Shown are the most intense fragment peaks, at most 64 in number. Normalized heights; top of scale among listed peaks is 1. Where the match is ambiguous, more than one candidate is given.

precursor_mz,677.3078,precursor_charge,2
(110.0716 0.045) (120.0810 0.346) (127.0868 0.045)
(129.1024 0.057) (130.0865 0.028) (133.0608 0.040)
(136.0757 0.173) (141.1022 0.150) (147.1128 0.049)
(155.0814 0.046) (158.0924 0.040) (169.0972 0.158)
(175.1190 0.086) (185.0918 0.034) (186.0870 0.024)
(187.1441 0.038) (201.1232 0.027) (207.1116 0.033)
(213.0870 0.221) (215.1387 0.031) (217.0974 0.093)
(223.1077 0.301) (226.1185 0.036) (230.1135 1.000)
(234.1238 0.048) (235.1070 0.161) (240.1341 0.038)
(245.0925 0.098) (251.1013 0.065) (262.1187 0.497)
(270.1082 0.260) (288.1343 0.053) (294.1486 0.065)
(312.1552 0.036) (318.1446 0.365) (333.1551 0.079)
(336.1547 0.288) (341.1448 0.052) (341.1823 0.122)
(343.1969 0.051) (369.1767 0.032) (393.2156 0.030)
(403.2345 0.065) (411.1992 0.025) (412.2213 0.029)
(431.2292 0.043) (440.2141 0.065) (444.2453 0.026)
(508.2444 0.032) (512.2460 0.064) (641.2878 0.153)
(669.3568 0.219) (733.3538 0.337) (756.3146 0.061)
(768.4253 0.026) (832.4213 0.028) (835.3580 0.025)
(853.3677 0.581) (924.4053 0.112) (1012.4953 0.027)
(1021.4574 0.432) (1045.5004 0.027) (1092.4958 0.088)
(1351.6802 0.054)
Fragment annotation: none
Best hit: not identified

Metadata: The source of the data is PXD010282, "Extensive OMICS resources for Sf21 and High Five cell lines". Species in the dataset: Spodoptera frugiperda and Trichoplusia ni. Sample conditions: strain: Sf21; material: cells; extract: tryptic peptides, high pH reversed-phase prefractionated; method: MaxQuant Andromeda peak list, HCD FTMS. Digested with trypsin. Fragment m/z values are singly charged equivalents where a charge could be assigned, and as recorded otherwise.